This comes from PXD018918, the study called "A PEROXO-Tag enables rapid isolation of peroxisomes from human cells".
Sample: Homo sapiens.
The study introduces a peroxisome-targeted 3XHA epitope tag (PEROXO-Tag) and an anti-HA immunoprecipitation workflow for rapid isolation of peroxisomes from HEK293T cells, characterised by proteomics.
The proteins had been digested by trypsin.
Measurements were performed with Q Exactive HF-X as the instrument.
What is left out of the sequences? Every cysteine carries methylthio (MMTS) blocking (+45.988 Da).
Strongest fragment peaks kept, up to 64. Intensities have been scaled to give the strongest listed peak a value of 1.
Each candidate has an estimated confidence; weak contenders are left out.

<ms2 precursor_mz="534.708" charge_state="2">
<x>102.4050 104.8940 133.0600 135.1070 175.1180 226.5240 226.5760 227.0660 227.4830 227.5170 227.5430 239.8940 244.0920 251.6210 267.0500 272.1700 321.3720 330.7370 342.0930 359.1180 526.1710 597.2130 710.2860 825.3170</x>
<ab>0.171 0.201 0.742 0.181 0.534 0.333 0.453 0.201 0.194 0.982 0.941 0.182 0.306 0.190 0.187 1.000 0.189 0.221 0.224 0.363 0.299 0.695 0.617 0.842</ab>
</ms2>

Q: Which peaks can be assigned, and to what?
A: y1 175.1180, y4 526.1710, y5 597.2130, y6 710.2860, y7 825.3170, b2 244.0920, b3 359.1180, b2-NH3 227.0660, b3-NH3 342.0930

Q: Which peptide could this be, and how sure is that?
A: DQDLASCDR [99%]

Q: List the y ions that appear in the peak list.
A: y1, y4, y5, y6 and y7.